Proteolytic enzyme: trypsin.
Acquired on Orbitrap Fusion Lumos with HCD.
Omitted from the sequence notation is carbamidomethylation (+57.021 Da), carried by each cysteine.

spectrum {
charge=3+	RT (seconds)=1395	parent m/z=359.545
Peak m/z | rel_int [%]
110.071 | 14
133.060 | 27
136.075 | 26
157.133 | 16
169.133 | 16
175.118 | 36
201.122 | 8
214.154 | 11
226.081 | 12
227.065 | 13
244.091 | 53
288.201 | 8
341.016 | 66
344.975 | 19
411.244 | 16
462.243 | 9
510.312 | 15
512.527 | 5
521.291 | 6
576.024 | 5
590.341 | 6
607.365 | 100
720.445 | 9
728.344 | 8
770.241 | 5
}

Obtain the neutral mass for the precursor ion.
1075.613 Da = 3 × (m/z − 1.00728).

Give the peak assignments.
y1 +R 175.12, y3 +HV 411.24, y4 +V 510.31, y5 +P 607.37, y6 +I 720.45, y5-NH3 590.34, a2 201.12, int DQ 244.09, Imm-H 110.07

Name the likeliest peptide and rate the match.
{"IDQIPVHVR": "99%"}

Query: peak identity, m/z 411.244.
The m/z 411.244 peak is y3, meaning the last 3 residues (HVR), charge 1+.